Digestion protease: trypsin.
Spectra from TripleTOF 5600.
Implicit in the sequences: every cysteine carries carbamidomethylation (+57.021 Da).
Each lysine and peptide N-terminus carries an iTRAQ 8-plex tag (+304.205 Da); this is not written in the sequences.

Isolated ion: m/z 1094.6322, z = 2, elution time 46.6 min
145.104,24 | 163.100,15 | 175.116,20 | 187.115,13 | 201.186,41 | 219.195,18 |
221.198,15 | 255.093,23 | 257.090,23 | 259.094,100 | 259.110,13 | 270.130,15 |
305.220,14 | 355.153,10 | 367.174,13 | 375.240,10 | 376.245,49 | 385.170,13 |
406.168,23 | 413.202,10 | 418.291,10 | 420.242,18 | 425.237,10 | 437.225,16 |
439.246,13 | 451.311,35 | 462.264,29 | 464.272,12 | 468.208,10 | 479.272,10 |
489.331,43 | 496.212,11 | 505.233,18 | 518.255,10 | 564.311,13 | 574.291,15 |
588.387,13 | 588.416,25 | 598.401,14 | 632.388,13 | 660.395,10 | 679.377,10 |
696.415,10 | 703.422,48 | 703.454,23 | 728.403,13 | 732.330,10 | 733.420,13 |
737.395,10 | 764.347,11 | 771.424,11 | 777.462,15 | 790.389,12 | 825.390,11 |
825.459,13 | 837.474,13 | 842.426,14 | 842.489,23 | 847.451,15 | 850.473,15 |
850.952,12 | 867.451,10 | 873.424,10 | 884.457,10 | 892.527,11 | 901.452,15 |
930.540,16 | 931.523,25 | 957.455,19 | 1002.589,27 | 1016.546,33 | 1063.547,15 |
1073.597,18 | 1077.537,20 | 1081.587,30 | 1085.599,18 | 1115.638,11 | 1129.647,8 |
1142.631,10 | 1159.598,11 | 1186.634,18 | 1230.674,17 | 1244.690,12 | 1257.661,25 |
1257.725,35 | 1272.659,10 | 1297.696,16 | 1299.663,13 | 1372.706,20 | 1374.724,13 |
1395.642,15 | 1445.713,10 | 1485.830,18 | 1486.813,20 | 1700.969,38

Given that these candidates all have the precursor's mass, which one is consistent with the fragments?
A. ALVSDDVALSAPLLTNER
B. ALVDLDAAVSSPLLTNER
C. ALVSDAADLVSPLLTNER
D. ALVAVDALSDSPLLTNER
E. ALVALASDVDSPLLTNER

Answer: B
Tally of matched b and y ions: 4 for A, 12 for B, 4 for C, 4 for D and 4 for E.

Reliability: near certain
Annotation:
* 376.245 = b1
* 703.422 = b4
* 489.331 = b2
* 1016.546 = y9
* 1002.589 = b7
* 1257.661 = y12
* 931.523 = b6
* 842.489 = y7
* 175.116 = y1
* 1372.706 = y13
* 1073.597 = b8
* 1186.634 = y11
* 1085.599 = parent-H2O++
* 825.459 = y7-NH3
* 728.403 = y6-NH3
* 588.387 = b3